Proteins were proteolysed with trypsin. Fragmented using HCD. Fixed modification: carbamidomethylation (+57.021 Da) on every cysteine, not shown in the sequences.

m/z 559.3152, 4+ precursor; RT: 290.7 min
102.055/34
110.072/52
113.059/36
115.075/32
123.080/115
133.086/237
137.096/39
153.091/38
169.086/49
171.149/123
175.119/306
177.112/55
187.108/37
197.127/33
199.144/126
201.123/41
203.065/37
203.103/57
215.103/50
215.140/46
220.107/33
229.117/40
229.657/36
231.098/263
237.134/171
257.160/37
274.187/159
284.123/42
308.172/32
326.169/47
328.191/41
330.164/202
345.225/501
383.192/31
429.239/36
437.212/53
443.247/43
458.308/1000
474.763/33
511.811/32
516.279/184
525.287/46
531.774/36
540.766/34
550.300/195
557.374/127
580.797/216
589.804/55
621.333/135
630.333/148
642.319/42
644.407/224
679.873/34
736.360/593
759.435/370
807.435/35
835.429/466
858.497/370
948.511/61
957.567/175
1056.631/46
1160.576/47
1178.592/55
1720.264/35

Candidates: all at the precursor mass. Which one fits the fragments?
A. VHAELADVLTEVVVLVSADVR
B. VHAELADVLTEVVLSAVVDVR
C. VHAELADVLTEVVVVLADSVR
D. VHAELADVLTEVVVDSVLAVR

Answer: D
Matched b and y ions by option: 18 for A, 17 for B, 18 for C and 23 for D.

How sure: 99%
Marked peaks: imm. E at 102.055, imm. H at 110.072, internal-VV-CO at 171.149, y1 at 175.119, internal-SV at 187.108, internal-LT-H2O at 197.127, internal-VV at 199.144, internal-EV-CO at 201.123, internal-DS at 203.065, internal-TE-CO at 203.103, internal-DV at 215.103, internal-LT at 215.140, internal-EV at 229.117, y4 2+ at 229.657, internal-TE at 231.098, b2 at 237.134, y2-NH3 at 257.160, y2 at 274.187, b3 at 308.172, internal-TEV at 330.164, y3 at 345.225, b4 at 437.212, internal-VLTE at 443.247, y4 at 458.308, b9 2+ at 474.763, b10-H2O 2+ at 516.279, b10 2+ at 525.287, b5 at 550.300, y5 at 557.374, b11-H2O 2+ at 580.797, b11 2+ at 589.804, b6 at 621.333, b12-H2O 2+ at 630.333, y6 at 644.407, b13-H2O 2+ at 679.873, b7 at 736.360, y7 at 759.435, a8 at 807.435, b8 at 835.429, y8 at 858.497, b9 at 948.511, y9 at 957.567, y10 at 1056.631, b11-H2O at 1160.576, b11 at 1178.592